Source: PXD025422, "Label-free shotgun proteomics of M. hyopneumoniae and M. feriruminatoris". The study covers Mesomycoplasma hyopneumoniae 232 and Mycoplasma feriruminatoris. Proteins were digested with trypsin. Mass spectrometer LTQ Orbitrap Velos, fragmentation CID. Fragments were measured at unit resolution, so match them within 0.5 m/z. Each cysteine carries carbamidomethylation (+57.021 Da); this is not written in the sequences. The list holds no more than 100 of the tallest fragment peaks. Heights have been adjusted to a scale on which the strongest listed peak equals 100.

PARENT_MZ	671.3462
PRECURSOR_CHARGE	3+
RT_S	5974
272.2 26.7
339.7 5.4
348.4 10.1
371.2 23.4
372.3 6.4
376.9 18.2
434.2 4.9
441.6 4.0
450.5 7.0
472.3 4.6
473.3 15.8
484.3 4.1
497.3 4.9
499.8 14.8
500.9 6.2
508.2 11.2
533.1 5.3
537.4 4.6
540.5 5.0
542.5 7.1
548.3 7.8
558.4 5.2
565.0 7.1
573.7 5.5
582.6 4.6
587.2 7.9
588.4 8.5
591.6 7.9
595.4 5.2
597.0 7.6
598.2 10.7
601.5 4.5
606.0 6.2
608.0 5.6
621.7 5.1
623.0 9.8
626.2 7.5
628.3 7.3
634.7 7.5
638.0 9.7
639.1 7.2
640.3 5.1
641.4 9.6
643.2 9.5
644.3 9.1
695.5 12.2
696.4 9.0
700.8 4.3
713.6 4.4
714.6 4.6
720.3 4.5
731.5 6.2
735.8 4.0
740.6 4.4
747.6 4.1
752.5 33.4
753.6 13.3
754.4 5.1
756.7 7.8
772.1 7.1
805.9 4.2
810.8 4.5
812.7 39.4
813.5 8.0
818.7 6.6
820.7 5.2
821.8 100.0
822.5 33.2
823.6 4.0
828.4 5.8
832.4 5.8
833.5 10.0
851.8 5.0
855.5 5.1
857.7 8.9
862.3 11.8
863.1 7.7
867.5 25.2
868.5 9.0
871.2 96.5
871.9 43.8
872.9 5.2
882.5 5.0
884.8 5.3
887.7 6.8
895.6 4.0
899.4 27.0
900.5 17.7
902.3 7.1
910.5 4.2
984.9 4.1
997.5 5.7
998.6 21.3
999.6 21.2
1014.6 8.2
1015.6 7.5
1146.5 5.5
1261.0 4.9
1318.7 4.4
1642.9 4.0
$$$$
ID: NPFLDPSQVFDGPNLVPR (0.99)
PTMs: none
Chemical formula: C92H138N24O27
Calculated monoisotopic mass: 2011.0163 Da
Precursor mass error: +0.2 ppm
Bonds covered: 11 of 17
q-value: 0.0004
Precursor neutral mass: 2011.017 Da
Order taken from the database: N1-L4, P6-Q8, P17-R18
Peaks accounted for: 272.2 is y2; 348.4 is y6²⁺; 371.2 is y3; 372.3 is y3 13C; 376.9 is y7²⁺; 472.3 is b4; 484.3 is y4; 499.8 is b9²⁺; 508.2 is y9²⁺; 587.2 is b5; 598.2 is y5; 695.5 is y6; 713.6 is y13²⁺; 752.5 is y7; 753.6 is y7 13C; 812.7 is b15-H2O²⁺; 821.8 is b15²⁺; 862.3 is b16-H2O²⁺; 867.5 is y8; 868.5 is y8 13C; 871.2 is b16²⁺; 899.4 is b8; 900.5 is b8 13C; 998.6 is b9; 1014.6 is y9